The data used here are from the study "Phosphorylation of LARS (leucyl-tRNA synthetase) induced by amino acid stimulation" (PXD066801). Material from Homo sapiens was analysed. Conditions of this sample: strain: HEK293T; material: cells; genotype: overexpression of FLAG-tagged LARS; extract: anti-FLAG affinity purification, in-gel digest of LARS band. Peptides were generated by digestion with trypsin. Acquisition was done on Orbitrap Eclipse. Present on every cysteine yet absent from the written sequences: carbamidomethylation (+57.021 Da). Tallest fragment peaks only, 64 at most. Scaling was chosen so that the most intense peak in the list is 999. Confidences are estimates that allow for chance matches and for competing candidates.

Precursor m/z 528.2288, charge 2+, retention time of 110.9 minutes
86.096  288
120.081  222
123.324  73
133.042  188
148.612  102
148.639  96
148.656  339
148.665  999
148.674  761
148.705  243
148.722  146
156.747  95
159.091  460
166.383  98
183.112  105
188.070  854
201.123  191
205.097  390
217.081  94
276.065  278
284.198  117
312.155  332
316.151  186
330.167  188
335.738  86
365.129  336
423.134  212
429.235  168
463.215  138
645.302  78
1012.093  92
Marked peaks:
205.097: y1+ +W
365.129: y2+ +C
201.123: b2+ +IS
330.167: b3+ +E
429.235: b4+ +V
183.112: b2-H2O+
312.155: b3-H2O+
316.151: int SEV
423.134: int FDC
86.096: immonium L/I
120.081: immonium F
133.042: immonium C(cam)
159.091: immonium W
Potential peptides:
1. ISEVFDCW (99%)
Intensity explained: 41%; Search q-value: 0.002; Protein: Isoleucine--tRNA ligase, cytoplasmic (IARS1, P41252)